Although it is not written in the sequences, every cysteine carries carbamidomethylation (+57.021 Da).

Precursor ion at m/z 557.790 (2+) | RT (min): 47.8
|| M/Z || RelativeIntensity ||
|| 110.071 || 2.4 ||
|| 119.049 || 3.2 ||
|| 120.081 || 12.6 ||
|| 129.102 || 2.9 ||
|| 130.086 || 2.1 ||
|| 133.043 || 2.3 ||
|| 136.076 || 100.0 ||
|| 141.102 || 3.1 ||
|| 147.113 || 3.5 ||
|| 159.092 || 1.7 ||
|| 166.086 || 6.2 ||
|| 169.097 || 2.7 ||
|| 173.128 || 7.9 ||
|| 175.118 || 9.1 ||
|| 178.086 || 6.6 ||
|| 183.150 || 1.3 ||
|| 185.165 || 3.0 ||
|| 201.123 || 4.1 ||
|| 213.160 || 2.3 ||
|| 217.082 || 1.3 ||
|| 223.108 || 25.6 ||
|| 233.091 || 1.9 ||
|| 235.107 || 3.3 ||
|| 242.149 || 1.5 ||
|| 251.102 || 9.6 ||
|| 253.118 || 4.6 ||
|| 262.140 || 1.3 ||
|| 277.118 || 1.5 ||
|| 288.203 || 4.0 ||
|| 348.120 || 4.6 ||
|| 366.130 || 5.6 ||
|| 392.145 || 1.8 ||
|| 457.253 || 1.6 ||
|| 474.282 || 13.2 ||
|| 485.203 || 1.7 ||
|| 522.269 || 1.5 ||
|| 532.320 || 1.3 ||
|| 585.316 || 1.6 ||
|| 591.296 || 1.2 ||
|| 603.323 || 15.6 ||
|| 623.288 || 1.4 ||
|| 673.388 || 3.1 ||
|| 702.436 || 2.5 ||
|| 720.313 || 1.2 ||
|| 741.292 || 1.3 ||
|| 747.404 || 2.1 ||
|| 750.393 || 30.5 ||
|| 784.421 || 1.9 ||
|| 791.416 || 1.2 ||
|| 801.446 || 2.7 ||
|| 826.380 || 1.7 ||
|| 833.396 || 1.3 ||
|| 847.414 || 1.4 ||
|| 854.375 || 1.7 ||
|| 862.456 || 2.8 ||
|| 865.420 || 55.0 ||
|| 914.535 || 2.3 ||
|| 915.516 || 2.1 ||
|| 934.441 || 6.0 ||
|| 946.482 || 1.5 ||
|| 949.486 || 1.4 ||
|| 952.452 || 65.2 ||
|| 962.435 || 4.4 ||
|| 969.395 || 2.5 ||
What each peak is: 166.09 y1 | 253.12 y2 | 720.31 y6 | 833.40 y7 | 946.48 y8 | 522.27 y9(2+) | 169.10 b2 | 532.32 b5 | 702.44 b7 | 862.46 b8 | 949.49 b9 | 235.11 y2-18 | 141.10 a2 | 110.07 H immonium | 120.08 F immonium | 133.04 C(cam) immonium
Proposed peptide: APILHGLCSF - high
Formula: C51H79N13O13S
Intensity explained: 11%
Bond coverage: 8 of 9
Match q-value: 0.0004
Cleavage: one end was not made by the enzyme
Order taken from the database: G6-L7

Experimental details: Sample species: Scophthalmus maximus. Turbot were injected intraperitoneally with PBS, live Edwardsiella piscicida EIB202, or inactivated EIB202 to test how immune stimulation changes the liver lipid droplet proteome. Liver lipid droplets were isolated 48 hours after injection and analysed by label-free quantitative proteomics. Conditions of this sample: material: liver lipid droplets; time: 48 hours post-injection; treatment: PBS injection (control). Peptides were generated by digestion with trypsin. The spectra come from Q Exactive HF, and fragmentation was by HCD.